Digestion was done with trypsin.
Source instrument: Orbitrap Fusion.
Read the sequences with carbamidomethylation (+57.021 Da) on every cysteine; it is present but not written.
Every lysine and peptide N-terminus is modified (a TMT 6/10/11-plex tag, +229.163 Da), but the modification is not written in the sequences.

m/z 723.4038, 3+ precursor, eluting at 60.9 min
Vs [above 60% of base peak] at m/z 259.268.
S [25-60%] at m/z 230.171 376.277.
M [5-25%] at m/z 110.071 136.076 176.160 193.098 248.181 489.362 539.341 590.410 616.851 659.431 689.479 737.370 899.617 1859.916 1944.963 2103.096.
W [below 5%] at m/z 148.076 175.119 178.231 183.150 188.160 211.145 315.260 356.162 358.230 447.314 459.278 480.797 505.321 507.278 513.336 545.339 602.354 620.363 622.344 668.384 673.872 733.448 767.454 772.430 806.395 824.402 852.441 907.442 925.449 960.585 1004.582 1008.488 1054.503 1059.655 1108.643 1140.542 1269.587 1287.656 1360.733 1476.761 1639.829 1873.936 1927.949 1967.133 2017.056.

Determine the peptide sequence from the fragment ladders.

The uncharged mass of the precursor at m/z 723.4038 (3+) is 2167.190 Da.

Start at 19.018 (water plus a proton) and follow the y series from the C-terminus:
y1 376.277: +357.259 = K(+229.16)
y2 489.362: +113.085 = L/I
y3 590.410: +101.048 = T
y4 689.479: +99.069 = V
y6 899.617: +210.138 = perhaps L/I + P (order unknown)
Subtracting the last y ion from MH+: 1268.58 = an unread stretch

We read the b series from the N-terminus, starting from a proton (1.007):
b1 358.230: +357.223 = Q with the terminal +229.16
b2 459.278: +101.048 = T
b3 622.344: +163.066 = Y
b4 737.370: +115.026 = D
b5 824.402: +87.032 = S
b6 925.449: +101.047 = T
b8 1140.542: +215.093 = perhaps N + T, or Q + S (order unknown)
b9 1269.587: +129.045 = E

The steps fix QTYDST[gap 215.093]E[gap 210.138]VTLK, where a mass stands for residues that they leave open. L stands for leucine or isoleucine, which have the same mass.

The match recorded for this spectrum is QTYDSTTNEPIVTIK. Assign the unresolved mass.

TN weighs 215.091, for the gap of 215.093.
PI weighs 210.137, for the gap of 210.138.
The peptide's calculated mass is 2167.178 Da.

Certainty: 0.90
Peaks accounted for: 136.076 imm. Y; 230.171 intact tag; 358.230 b1; 376.277 y1; 459.278 b2; 489.362 y2; 590.410 y3; 622.344 b3; 689.479 y4; 737.370 b4; 806.395 b5-H2O; 824.402 b5; 899.617 y6; 907.442 b6-H2O; 925.449 b6; 1008.488 b7-H2O; 1140.542 b8; 1269.587 b9